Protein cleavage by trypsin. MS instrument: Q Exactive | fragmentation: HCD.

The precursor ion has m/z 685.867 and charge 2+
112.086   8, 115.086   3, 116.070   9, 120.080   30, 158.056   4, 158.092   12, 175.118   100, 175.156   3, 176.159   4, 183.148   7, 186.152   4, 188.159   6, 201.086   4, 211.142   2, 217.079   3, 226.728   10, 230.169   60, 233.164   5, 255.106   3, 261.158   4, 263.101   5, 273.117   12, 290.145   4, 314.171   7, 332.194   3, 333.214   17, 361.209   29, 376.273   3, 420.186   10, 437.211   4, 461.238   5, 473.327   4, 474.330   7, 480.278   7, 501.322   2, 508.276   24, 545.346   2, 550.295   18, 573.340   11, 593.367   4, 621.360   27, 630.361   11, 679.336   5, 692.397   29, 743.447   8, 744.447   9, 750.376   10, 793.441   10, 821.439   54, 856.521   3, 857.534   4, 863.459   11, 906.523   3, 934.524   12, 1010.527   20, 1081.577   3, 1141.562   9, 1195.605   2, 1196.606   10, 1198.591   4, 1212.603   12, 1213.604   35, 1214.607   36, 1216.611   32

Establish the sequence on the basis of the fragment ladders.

For precursor m/z 685.867 and charge 2+: neutral mass 1369.719 Da.

The y ions, taken from the C-terminus, build up from water plus a proton (19.018):
y1 175.118: +156.100 = R
y2 290.145: +115.027 = D
y3 437.211: +147.066 = F
y4 550.295: +113.084 = L/I
y5 679.336: +129.041 = E
y6 750.376: +71.040 = A
y7 863.459: +113.083 = L/I
y8 1010.527: +147.068 = F
Mass difference, last y ion to MH+: 360.20 = M with the terminal +229.16

The b series goes from the N-terminus, and its starting value is a proton (1.007):
b1 361.209: +360.202 = M with the terminal +229.16
b2 508.276: +147.067 = F
b3 621.360: +113.084 = L/I
b4 692.397: +71.037 = A
b5 821.439: +129.042 = E
b6 934.524: +113.085 = L/I
b8 1196.606: +262.082 = a gap that may be D + F, or D + M(+15.99), or M + M (this step gives no order)
From the last b ion up to MH+ less water: 156.11 = R

We match the spectrum to (tmt)-MFLAEIFDR, calculated mass 1369.727 Da. Caveat: nothing in these steps tells L from I.

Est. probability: 0.99
Ion assignments:
- immonium R-17, 112.086
- immonium F, 120.080
- y(1)-17, 158.092
- y(1), 175.118
- internal-AE, 201.086
- tag ion, 230.169
- internal-FL-28, 233.164
- internal-FL, 261.158
- internal-FD, 263.101
- y(2)-17, 273.117
- y(2), 290.145
- internal-LAE, 314.171
- internal-FLA, 332.194
- a(1), 333.214
- b(1), 361.209
- y(3)-17, 420.186
- y(3), 437.211
- internal-FLAE, 461.238
- a(2), 480.278
- b(2), 508.276
- y(4), 550.295
- a(3), 593.367
- b(3), 621.360
- y(5), 679.336
- b(4), 692.397
- y(6), 750.376
- a(5), 793.441
- b(5), 821.439
- y(7), 863.459
- a(6), 906.523
- b(6), 934.524
- y(8), 1010.527
- b(8), 1196.606